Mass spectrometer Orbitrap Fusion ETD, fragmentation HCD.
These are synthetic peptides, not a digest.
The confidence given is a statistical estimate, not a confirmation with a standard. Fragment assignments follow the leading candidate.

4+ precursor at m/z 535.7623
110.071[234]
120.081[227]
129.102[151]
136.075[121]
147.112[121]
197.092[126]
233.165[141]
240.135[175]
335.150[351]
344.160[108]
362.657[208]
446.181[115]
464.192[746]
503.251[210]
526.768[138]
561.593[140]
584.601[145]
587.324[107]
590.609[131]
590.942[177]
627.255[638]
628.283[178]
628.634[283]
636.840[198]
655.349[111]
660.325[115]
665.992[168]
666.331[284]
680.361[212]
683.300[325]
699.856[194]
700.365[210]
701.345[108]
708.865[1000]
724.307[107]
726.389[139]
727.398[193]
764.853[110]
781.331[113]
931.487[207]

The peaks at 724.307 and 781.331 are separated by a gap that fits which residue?
Delta = 57.024; match: glycine (G) (residue mass 57.021).

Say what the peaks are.
335.15 -> y2 +C(+57.02)R; 464.19 -> y3 +E; 627.26 -> y4 +Y; 724.31 -> y5 +P; 362.66 -> y5 2+; 781.33 -> y6 +G; 561.59 -> y14 3+; 590.61 -> y15 3+ +S; 665.99 -> y17 3+ +LI; 587.32 -> b11 2+; 680.36 -> b13 2+ +GE; 708.87 -> b14 2+ +G; 446.18 -> y3-H2O; 764.85 -> y13-NH3 2+; 240.14 -> b3-H2O; 699.86 -> b14-H2O 2+; 110.07 -> immonium H; 136.08 -> immonium Y; 590.94 -> y15 3+ M+1; 666.33 -> y17 3+ M+1; 700.37 -> b14-H2O 2+ M+1

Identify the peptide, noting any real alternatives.
GSLISHQLVHTGEGPYEC(+57.02)R
Posterior probability: 0.99

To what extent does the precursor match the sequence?
With a calculated m/z of 535.7615, the error comes to +1.6 ppm.

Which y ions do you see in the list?
y2, y3, y4, y5, y6, y14, y15 and y17.